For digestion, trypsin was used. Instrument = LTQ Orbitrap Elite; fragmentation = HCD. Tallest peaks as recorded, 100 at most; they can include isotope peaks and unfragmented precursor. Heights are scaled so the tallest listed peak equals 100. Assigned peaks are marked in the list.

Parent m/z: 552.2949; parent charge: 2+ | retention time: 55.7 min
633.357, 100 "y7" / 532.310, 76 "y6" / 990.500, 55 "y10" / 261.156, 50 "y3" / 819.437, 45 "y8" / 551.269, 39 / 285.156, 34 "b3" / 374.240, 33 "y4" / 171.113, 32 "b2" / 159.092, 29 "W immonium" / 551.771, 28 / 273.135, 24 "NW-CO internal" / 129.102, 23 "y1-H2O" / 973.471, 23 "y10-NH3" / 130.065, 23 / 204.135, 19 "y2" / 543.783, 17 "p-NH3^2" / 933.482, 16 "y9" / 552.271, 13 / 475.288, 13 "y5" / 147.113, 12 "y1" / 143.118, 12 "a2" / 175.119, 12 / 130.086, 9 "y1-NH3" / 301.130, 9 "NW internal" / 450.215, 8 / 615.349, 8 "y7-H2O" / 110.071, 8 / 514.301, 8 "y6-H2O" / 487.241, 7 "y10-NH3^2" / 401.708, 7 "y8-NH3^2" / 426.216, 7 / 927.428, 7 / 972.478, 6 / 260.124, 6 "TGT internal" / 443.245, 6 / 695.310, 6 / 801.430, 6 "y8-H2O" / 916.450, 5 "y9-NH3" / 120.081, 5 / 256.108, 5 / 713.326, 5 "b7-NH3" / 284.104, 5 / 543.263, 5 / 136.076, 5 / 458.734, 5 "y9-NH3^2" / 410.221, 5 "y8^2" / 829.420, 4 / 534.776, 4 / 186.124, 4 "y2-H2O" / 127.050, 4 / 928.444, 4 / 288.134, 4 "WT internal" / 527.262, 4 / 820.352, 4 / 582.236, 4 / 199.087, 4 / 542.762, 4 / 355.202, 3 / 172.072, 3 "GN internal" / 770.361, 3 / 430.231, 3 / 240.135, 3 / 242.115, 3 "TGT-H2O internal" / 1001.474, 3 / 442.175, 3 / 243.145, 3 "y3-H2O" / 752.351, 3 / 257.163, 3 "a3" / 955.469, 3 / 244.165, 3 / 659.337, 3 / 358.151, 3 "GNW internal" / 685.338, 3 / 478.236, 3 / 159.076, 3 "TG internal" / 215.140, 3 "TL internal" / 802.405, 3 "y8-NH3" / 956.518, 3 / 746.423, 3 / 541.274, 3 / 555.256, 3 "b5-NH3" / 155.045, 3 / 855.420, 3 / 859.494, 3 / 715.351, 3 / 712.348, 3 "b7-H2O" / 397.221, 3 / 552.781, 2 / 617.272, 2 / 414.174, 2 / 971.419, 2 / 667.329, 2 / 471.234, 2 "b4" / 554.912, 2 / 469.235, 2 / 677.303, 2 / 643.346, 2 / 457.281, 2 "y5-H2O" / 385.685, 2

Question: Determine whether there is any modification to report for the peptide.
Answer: No, there is none to report.

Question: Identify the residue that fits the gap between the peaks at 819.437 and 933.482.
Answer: Subtraction gives 114.045, which matches the residue mass of asparagine (N) (114.043).

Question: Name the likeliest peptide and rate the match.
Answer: LGNWTGTLGGK
Match confidence: 0.99

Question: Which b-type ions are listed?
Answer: b2, b3 and b4.

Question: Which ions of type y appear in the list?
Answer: y1, y2, y3, y4, y5, y6, y7, y8, y9 and y10.